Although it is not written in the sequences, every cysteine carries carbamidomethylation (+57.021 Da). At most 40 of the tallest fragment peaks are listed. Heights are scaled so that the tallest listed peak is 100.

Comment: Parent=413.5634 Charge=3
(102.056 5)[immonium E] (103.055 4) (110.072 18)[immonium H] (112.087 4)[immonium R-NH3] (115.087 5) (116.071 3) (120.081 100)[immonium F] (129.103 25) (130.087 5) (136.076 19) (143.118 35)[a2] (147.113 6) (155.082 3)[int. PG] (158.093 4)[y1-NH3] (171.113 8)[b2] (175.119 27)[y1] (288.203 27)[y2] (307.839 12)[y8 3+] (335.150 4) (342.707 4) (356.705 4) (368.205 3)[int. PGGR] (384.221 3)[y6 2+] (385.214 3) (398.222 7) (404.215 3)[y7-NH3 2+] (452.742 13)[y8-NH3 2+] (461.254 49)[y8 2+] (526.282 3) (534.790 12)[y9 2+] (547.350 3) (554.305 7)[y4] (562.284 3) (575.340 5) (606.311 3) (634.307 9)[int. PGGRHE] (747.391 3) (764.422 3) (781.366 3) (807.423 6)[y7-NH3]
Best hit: GLFPGGRHELR [confident]
Modified residues: none | Explained intensity: 75% | Bonds covered: 6 of 10 | Source protein: Integrin alpha-L (ITGAL, P20701) | Measured neutral mass: 1237.668 Da | Order taken from the database: G1-L2, P4-G5, G6-R7, H8-E9

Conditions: Sample origin: Homo sapiens. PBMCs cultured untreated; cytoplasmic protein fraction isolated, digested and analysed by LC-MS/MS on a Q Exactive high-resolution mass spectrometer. The sample: material: peripheral blood mononuclear cells; treatment: untreated control; extract: cytoplasmic proteins; method: LC-MS/MS, Q Exactive. Peptides were produced with trypsin as the protease. MS2 fragmentation method: HCD.